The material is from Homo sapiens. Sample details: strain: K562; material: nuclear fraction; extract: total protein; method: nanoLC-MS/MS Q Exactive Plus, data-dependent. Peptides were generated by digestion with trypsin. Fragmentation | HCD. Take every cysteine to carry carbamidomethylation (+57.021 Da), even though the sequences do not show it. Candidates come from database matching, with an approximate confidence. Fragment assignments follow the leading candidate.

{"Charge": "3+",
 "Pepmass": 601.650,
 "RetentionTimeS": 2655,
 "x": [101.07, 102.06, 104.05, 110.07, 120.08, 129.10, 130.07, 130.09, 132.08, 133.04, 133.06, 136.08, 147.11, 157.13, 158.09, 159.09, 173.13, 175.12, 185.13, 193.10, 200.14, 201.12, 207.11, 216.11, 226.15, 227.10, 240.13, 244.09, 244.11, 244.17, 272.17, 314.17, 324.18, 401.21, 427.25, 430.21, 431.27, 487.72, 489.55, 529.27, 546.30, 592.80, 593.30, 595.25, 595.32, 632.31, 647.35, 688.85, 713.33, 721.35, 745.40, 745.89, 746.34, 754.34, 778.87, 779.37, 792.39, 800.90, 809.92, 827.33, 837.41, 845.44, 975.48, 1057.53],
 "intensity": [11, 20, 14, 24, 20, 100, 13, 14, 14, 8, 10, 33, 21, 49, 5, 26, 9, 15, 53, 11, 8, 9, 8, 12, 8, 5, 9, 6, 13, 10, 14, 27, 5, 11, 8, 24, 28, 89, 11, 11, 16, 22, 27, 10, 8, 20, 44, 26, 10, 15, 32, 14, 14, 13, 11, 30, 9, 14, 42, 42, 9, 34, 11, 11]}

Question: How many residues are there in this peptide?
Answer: The peptide has 16 residues.

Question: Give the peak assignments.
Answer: {"147.11": "y1 +K", "431.27": "y4 +GRA", "546.30": "y5 +D", "647.35": "y6 +T", "324.18": "y6^2+", "975.48": "y9 +NDV", "632.31": "y11^2+ +CK", "688.85": "y12^2+ +L", "745.40": "y13^2+ +L", "809.92": "y14^2+ +E", "845.44": "y15^2+ +A", "185.13": "b2 +IA", "314.17": "b3 +E", "427.25": "b4 +L", "1057.53": "b9", "529.27": "b9^2+", "129.10": "y1-H2O", "130.09": "y1-NH3", "200.14": "y2-H2O", "201.12": "y2-NH3", "800.90": "y14-H2O^2+", "157.13": "a2", "430.21": "internal TDGR", "102.06": "imm. E", "133.04": "imm. C(cam)"}

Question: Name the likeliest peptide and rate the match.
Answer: IAELLCKNDVTDGRAK - 99%

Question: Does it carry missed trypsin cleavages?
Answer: The count is 2, after K7 and R14.